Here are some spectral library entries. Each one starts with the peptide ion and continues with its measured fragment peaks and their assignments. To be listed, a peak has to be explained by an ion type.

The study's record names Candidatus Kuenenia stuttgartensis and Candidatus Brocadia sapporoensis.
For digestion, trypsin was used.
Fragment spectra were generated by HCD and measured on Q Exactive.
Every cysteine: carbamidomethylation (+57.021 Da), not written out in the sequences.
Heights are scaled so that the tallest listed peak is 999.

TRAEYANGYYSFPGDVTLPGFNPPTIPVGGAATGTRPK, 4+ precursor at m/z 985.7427
1935.043 : 117 y20, 1633.898 : 62 y17, 1519.856 : 418 y16
1423.625 : 400 b12, 1422.803 : 264 y15, 1395.631 : 252 a12
1276.557 : 114 b11, 1259.175 : 70 y26(2+), 1258.547 : 134 b11-H2O
1224.703 : 72 y13, 1189.525 : 92 b10, 1111.619 : 999 y12
1026.461 : 190 b9, 1014.566 : 70 y11, 998.466 : 57 a9
968.023 : 570 y20(2+), 959.509 : 56 y20-NH3(2+), 915.498 : 241 y10
863.398 : 134 b8, 858.477 : 59 y9, 817.452 : 67 y17(2+)
806.377 : 61 b7, 760.431 : 684 y16(2+), 730.419 : 86 y7
692.334 : 77 b6, 659.382 : 98 y6, 583.307 : 121 internal PGDVTL
558.334 : 89 y5, 556.313 : 156 y12(2+), 513.244 : 113 internal PGFNP
470.223 : 101 internal PGDVT, 458.235 : 58 b4, 417.176 : 60 internal FPGD
416.192 : 384 internal PGFN, 409.243 : 167 internal PPTI, 369.176 : 220 internal PGDV
302.149 : 106 b5-H2O(2+), 296.160 : 100 internal PPT, 278.149 : 97 internal PPT-H2O
270.108 : 654 internal PGD, 197.128 : 49 internal PV, 169.133 : 103 internal PV-CO
155.081 : 168 internal PG, 136.075 : 635 Y immonium, 120.081 : 361 F immonium
Estimated confidence: almost certain

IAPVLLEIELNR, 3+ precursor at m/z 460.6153
999.574 : 225 y8, 886.487 : 117 y7, 773.417 : 313 y6
755.395 : 168 y6-H2O, 644.372 : 551 y5, 552.343 : 181 internal PVLLE
531.292 : 999 y4, 513.280 : 214 y4-H2O, 494.332 : 243 b5
466.338 : 117 a5, 423.297 : 236 internal PVLL, 402.248 : 721 y3
385.220 : 105 y3-NH3, 381.249 : 374 b4, 356.218 : 141 internal LLE
353.256 : 125 a4, 310.214 : 550 internal PVL, 289.163 : 202 y2
272.136 : 301 y2-NH3, 185.129 : 245 b2, 175.119 : 910 y1
158.093 : 219 y1-NH3, 157.134 : 581 a2, 112.088 : 141 R-NH3 immonium
102.056 : 626 E immonium
Estimated confidence: almost certain

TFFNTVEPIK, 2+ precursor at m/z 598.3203
947.517 : 141 y8, 930.490 : 15 y8-NH3, 800.449 : 94 y7
783.423 : 23 y7-NH3, 782.439 : 14 y7-H2O, 686.407 : 57 y6
585.359 : 33 y5, 486.291 : 48 y4, 468.281 : 100 y4-H2O
444.208 : 14 internal NTVE, 363.165 : 35 internal FNT, 357.249 : 403 y3
345.155 : 45 internal FNT-H2O, 339.238 : 18 y3-H2O, 330.165 : 16 internal TVE
315.165 : 41 internal NTV, 297.155 : 22 internal NTV-H2O, 262.118 : 47 internal FN
260.196 : 39 y2, 249.123 : 207 b2, 231.112 : 103 b2-H2O
229.118 : 16 internal VE, 221.128 : 999 a2, 216.097 : 31 internal NT
211.143 : 63 internal PI, 201.123 : 36 internal TV, 183.149 : 97 internal PI-CO
183.112 : 20 internal TV-H2O, 173.128 : 50 internal TV-CO, 147.112 : 146 y1
130.086 : 61 y1-NH3, 129.102 : 104 y1-H2O, 120.081 : 527 F immonium
Estimated confidence: almost certain